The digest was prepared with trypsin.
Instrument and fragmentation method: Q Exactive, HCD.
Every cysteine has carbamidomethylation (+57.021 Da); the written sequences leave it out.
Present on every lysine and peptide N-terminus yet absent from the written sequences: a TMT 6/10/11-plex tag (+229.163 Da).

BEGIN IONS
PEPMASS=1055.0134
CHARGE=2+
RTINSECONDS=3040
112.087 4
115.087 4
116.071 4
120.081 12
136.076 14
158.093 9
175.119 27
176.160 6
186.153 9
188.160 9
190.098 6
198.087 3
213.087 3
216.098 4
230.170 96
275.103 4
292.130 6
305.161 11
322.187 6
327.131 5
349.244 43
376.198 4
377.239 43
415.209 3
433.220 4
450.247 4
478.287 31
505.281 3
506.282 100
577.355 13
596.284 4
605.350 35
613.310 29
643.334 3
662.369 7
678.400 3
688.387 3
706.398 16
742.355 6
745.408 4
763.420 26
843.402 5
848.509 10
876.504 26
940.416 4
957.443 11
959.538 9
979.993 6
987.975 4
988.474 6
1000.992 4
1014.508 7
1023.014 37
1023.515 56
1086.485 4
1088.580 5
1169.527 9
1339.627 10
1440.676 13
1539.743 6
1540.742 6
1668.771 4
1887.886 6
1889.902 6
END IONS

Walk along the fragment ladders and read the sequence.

Precursor record: m/z 1055.0134 | charge 2+ | neutral mass 2108.012 Da.

Reading the y ions from the C-terminus, with water plus a proton (19.018) as the start:
y1 175.119: +156.101 = R
y2 322.187: +147.068 = F
y3 450.247: +128.060 = Q
y4 613.310: +163.063 = Y
y5 742.355: +129.045 = E
y6 843.402: +101.047 = T
y7 957.443: +114.041 = N
y8 1086.485: +129.042 = E
MH+ exceeds the last y ion by 1022.53, corresponding to an open gap

b series from the N-terminal end, starting value H+ (1.007):
b1 377.239: +376.232 = F with the terminal +229.16
b2 506.282: +129.043 = E
b3 605.350: +99.068 = V
b4 706.398: +101.048 = T
b5 763.420: +57.022 = G
b6 876.504: +113.084 = L/I

Joining the ladders at b 876.504 and y 1086.485: 147.04 = M(+15.99)

The spectrum matches FEVTGLM(ox)ENTEYQFR, whose calculated mass is 2108.009 Da. These steps cannot tell L from I.

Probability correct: 0.99
Marked peaks:
- y1+, 175.119
- y2+, 322.187
- y3+, 450.247
- y4+, 613.310
- y5+, 742.355
- y6+, 843.402
- y7+, 957.443
- y8+, 1086.485
- b1+, 377.239
- b2+, 506.282
- b3+, 605.350
- b4+, 706.398
- b5+, 763.420
- b6+, 876.504
- y1-NH3+, 158.093
- y2-NH3+, 305.161
- y3-NH3+, 433.220
- y4-NH3+, 596.284
- y7-NH3+, 940.416
- y9-CH4SO+, 1169.527
- y11-CH4SO+, 1339.627
- y12-CH4SO+, 1440.676
- y13-CH4SO+, 1539.743
- b4-H2O+, 688.387
- b5-H2O+, 745.408
- b7-CH4SO+, 959.538
- b8-CH4SO+, 1088.580
- a1+, 349.244
- a2+, 478.287
- a3+, 577.355
- a4+, 678.400
- a6+, 848.509
- precursor-CH4SO++, 1023.014
- internal NT-H2O, 198.087
- internal NT, 216.098
- internal YQ, 292.130
- imm(R-NH3), 112.087
- imm(F), 120.081
- imm(Y), 136.076
- intact tag, 230.170
- precursor-CH4SO++ isotope, 1023.515
- y13-CH4SO+ isotope, 1540.742